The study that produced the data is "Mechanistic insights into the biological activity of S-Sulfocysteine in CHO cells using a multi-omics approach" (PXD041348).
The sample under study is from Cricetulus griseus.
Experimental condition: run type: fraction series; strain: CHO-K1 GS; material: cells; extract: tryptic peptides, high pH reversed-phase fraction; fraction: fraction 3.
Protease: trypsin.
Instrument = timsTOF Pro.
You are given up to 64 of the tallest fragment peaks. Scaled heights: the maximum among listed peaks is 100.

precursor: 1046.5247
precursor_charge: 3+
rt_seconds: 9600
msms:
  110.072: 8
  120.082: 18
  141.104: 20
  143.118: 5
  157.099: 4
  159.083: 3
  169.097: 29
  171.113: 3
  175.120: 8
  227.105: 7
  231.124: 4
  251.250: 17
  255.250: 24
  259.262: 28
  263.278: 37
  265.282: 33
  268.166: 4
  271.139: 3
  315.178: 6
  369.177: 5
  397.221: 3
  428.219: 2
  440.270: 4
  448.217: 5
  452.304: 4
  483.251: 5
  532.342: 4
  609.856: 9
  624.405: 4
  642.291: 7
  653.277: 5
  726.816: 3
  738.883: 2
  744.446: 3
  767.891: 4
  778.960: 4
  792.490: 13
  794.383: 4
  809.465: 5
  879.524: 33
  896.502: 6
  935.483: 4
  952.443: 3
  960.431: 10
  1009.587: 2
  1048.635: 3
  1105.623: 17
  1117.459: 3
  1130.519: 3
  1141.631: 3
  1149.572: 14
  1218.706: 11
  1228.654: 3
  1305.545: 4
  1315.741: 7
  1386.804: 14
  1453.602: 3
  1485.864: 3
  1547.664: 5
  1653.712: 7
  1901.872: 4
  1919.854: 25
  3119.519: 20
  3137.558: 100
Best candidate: (tmtpro)-LNFLSPELPAVAEFSTNETMGHSADR
Match confidence: 0.99
Modifications: a TMTpro tag on the N-terminus; Molecular formula: C131[13C]7H214N34[15N]2O45S; Monoisotopic mass: 3136.5460 Da; Mass error: +2.0 ppm; Matched intensity: 46%; Bonds covered: 14 of 25; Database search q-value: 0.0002; Measured neutral mass: 3136.552 Da; Order not shown by the fragments: L1-N2, F3-L4, P6-E7, A12-E13, S15-T16, N17-M20, G21-H22, S23-D25
Fragment matches:
* 110.072 = imm. H
* 120.082 = imm. F
* 175.120 = y1
* 268.166 = internal-PAV
* 448.217 = y4
* 532.342 = b2
* 642.291 = y6
* 653.277 = y12^2
* 726.816 = y13^2
* 792.490 = b4
* 879.524 = b5
* 960.431 = y18^2
* 1105.623 = b7
* 1117.459 = y10
* 1218.706 = b8
* 1305.545 = y12
* 1315.741 = b9
* 1386.804 = b10
* 1485.864 = b11
* 1901.872 = y18-18
* 1919.854 = y18
* 3137.558 = precursor